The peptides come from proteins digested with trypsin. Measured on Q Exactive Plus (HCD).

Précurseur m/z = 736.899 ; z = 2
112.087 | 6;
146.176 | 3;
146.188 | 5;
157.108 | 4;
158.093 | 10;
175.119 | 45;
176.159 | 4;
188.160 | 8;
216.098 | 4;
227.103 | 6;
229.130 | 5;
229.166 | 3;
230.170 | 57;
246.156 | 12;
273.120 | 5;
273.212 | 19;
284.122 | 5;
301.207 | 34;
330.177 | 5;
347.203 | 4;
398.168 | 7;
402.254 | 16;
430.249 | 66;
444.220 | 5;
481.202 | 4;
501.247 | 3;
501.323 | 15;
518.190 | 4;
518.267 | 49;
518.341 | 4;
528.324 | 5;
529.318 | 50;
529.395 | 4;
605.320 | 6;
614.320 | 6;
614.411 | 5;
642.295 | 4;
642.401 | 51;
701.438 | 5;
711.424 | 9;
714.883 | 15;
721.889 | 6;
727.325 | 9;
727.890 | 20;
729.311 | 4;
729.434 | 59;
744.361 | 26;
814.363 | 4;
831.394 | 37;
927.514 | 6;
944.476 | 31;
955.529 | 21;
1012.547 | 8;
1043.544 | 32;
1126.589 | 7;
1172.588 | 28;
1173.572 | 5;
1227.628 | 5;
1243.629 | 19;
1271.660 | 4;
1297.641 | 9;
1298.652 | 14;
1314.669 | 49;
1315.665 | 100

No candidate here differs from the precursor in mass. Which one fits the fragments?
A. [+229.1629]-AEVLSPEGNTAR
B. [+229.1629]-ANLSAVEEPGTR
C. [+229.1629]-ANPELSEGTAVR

The answer is [+229.1629]-AEVLSPEGNTAR, option A.

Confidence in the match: almost certain, 99%
Interpreted peaks: {"175.119": "y1", "246.156": "y2", "347.203": "y3", "518.267": "y5", "744.361": "y7", "831.394": "y8", "944.476": "y9", "1043.544": "y10", "1172.588": "y11", "301.207": "b1", "430.249": "b2", "529.318": "b3", "642.401": "b4", "729.434": "b5", "955.529": "b7", "1012.547": "b8", "1126.589": "b9", "1227.628": "b10", "157.108": "y1-H2O", "158.093": "y1-NH3", "229.130": "y2-NH3", "330.177": "y3-NH3", "444.220": "y4-NH3", "814.363": "y8-NH3", "711.424": "b5-H2O", "273.212": "a1", "402.254": "a2", "501.323": "a3", "614.411": "a4", "701.438": "a5", "727.890": "p-H2O^2+", "216.098": "internal NT", "227.103": "internal PE", "273.120": "internal GNT", "284.122": "internal PEG", "398.168": "internal PEGN", "112.087": "imm. R-NH3", "230.170": "intact tag"}